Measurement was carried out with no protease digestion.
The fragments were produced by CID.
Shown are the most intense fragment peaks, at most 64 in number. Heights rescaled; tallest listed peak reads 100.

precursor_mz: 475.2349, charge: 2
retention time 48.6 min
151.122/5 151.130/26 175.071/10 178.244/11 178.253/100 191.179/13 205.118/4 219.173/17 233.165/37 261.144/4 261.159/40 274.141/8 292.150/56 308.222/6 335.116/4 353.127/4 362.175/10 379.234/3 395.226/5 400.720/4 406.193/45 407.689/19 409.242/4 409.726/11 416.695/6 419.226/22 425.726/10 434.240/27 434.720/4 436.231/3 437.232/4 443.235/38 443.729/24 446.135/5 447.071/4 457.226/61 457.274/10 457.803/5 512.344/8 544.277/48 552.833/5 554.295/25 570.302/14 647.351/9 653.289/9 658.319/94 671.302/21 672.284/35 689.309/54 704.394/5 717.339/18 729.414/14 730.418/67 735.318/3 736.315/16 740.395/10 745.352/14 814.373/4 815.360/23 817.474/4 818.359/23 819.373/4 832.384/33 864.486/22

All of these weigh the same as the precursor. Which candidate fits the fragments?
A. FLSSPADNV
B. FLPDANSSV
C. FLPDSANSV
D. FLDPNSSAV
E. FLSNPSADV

B
Matched b and y ions stand at 3 for A, 9 for B, 5 for C, 3 for D and 3 for E.

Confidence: 0.99
Peak annotations:
- 205.118: y(2)
- 292.150: y(3)
- 406.193: y(4)
- 689.309: y(7)
- 261.159: b(2)
- 544.277: b(5)
- 658.319: b(6)
- 745.352: b(7)
- 832.384: b(8)
- 274.141: y(3)-H2O
- 671.302: y(7)-H2O
- 672.284: y(7)-NH3
- 814.373: b(8)-H2O
- 815.360: b(8)-NH3
- 233.165: a(2)
- 175.071: int SS